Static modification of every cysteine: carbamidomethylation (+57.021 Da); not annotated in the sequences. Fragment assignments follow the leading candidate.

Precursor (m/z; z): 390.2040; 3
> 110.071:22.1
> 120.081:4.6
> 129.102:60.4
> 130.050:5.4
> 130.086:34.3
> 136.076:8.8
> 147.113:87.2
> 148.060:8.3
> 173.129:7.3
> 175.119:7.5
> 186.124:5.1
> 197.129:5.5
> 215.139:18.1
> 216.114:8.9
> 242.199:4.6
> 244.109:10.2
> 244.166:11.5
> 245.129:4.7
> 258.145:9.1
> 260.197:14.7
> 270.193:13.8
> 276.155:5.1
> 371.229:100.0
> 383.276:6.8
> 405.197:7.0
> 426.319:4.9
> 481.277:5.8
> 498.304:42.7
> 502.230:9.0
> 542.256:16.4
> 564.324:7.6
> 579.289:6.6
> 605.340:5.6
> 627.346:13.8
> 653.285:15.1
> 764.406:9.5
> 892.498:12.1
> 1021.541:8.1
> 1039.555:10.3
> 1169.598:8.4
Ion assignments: y1 (148.06) | y3 (405.20) | y4 (542.26) | b2 (270.19) | b3 (383.28) | b4 (498.30) | b5 (627.35) | b6 (764.41) | b7 (892.50) | b8 (1021.54) | y1-H2O (130.05) | y5-H2O (653.29) | b4-NH3 (481.28) | a2 (242.20) | Imm-H (110.07)
Rank 1: RLIDEHKEE 0.99
Molecular formula: C49H81N15O18
Calculated monoisotopic mass: 1167.5884 Da
Explained intensity: 30%
Cleavages seen: 7 of 8
Measured neutral mass: 1167.590 Da

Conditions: enzyme=trypsin. The measurements were made on Orbitrap Exploris 480.